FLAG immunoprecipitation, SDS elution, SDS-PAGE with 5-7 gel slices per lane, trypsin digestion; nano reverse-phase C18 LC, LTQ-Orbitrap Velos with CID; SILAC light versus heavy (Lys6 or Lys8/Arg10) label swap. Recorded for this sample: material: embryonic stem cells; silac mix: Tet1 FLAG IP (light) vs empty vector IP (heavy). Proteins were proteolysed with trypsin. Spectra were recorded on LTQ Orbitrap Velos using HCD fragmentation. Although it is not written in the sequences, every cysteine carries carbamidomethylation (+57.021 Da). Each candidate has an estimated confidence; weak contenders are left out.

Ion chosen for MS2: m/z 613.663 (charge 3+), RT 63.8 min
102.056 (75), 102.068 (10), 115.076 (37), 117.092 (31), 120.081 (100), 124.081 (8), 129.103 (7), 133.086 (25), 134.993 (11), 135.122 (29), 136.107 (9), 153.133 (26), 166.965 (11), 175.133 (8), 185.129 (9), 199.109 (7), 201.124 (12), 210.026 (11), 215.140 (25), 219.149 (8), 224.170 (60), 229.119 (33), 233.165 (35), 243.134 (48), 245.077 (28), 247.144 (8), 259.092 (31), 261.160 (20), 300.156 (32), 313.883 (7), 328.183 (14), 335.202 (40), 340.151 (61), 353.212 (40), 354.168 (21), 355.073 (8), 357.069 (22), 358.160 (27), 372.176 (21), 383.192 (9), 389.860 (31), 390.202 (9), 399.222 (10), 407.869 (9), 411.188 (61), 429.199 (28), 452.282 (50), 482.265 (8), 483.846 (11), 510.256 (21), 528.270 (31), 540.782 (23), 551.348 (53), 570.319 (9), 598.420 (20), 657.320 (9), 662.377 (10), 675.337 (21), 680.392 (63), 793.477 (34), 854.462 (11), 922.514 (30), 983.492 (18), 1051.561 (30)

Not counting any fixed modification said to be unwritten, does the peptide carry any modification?
Yes, namely a heavy SILAC label on K16.

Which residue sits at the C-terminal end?
K = lysine.

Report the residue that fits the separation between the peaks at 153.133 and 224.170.
With a residue mass of 71.037, alanine (A) matches the gap of 71.037.

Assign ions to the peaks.
153.133: y1 +K(+6), 224.170: y2 +A, 353.212: y3 +E, 452.282: y4 +V, 551.348: y5 +V, 680.392: y6 +E, 793.477: y7 +L, 922.514: y8 +E, 1051.561: y9 +E, 245.077: b2 +ED, 358.160: b3 +L, 429.199: b4 +A, 528.270: b5 +V, 675.337: b6 +F, 135.122: y1-H2O, 136.107: y1-NH3, 335.202: y3-H2O, 662.377: y6-H2O, 340.151: b3-H2O, 411.188: b4-H2O, 510.256: b5-H2O, 657.320: b6-H2O, 102.056: a1, 185.129: internal LA, 201.124: internal DL-CO, 215.140: internal IE-CO, 219.149: internal VF-CO, 229.119: internal DL, 233.165: internal FI-CO, 243.134: internal IE, 247.144: internal VF, 259.092: internal EE, 261.160: internal FI, 300.156: internal DLA, 354.168: internal IEE-H2O, 372.176: internal IEE, 390.202: internal FIE, 399.222: internal DLAV, 120.081: Imm-F

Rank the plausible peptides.
EDLAVFIEELEVVEAK(+6)
Match confidence: high

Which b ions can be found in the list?
b2, b3, b4, b5 and b6.